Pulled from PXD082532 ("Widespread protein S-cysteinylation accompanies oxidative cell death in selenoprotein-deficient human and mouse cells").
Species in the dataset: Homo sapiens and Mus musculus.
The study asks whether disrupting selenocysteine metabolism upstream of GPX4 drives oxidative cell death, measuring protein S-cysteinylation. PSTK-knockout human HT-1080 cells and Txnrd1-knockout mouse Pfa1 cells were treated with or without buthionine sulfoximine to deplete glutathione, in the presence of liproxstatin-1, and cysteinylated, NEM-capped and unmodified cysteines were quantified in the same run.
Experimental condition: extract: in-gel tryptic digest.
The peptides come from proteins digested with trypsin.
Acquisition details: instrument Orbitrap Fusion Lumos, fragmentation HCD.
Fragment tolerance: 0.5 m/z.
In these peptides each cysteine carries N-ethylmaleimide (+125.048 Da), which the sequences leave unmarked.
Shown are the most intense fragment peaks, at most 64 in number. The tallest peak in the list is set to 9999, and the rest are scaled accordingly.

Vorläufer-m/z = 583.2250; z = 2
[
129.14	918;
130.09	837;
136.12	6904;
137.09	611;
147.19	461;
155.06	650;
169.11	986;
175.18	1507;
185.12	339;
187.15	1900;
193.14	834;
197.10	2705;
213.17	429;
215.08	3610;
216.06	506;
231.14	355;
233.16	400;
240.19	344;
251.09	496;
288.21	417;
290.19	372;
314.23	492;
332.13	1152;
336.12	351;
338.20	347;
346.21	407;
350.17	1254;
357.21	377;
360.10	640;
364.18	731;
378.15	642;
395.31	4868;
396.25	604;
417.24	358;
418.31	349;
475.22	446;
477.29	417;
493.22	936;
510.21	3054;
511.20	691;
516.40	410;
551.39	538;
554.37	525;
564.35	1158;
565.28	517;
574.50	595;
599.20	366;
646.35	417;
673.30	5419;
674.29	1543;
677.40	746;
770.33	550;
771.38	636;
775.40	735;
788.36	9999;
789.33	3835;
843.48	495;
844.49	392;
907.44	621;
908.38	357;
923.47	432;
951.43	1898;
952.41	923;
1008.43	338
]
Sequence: [+42.0106]-DGYDYDGYR
Confidence: moderate
Measured neutral mass: 1164.435 Da
Assignments:
136.12 imm(Y)
175.18 y1
187.15 a2
197.10 b2-H2O
215.08 b2
338.20 y2
350.17 a3
360.10 b3-H2O
378.15 b3
395.31 y3
396.25 y3 isotope
475.22 b4-H2O
493.22 b4
510.21 y4
511.20 y4 isotope
673.30 y5
674.29 y5 isotope
770.33 y6-H2O
788.36 y6
789.33 y6 isotope
951.43 y7
952.41 y7 isotope
1008.43 y8